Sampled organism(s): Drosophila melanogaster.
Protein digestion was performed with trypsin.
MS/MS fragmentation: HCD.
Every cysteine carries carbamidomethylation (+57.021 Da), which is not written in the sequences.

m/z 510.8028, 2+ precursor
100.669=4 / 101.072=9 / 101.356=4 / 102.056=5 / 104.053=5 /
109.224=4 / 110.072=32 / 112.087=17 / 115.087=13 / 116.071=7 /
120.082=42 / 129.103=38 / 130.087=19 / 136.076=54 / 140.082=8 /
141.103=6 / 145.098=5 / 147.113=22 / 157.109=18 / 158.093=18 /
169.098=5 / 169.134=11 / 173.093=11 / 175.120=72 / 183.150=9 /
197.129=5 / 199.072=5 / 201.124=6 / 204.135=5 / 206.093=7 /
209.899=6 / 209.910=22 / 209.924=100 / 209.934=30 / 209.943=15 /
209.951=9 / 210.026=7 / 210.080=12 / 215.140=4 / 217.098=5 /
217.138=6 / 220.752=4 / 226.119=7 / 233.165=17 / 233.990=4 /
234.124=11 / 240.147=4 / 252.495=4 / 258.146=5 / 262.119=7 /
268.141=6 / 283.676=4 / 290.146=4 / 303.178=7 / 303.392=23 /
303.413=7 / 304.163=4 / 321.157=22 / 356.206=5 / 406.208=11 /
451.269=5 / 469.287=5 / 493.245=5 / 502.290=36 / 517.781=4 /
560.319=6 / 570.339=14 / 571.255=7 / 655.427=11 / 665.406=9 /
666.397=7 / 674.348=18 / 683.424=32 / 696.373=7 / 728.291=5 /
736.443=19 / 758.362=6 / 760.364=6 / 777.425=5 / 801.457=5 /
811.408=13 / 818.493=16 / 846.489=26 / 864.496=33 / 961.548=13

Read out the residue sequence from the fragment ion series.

Since the precursor at m/z 510.8028 has charge 2+, its neutral mass is 1019.591 Da.

Reading the y ions from the C-terminus, with water plus a proton (19.018) as the start:
y1 175.120: +156.102 = R
y3 451.269: +276.149 = possibly L/I + Y (order not shown)
y5 665.406: +214.137 = possibly L/I + T (order not shown)
y6 736.443: +71.037 = A
y7 864.496: +128.053 = Q
Gap between the last y ion and the whole peptide (MH+): 156.10 = R

b-ion series, N-terminus onward, starting at 1.007 (a proton):
b? 356.206: +355.199 = a stretch that the mass alone does not identify
b? 469.287: +113.081 = L/I
b? 570.339: +101.052 = T
b? 683.424: +113.085 = L/I
b? 846.489: +163.065 = Y
MH+ less water exceeds the last b ion by 156.10, corresponding to R

Matched to RQAITLYR, 1019.588 Da calc. The mass differences alone cannot distinguish L from I.

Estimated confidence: confident
Fragment matches: y(1) (175.120), y(3) (451.269), y(5) (665.406), y(6) (736.443), y(7) (864.496), b(3) (356.206), b(4) (469.287), b(5) (570.339), b(6) (683.424), b(7) (846.489), y(1)-H2O (157.109), y(1)-NH3 (158.093), y(2)-NH3 (321.157), b(2)-NH3 (268.141), b(6)-NH3 (666.397), a(6) (655.427), a(7) (818.493), parent-NH3++ (502.290), immonium Q (101.072), immonium R-NH3 (112.087), immonium Y (136.076)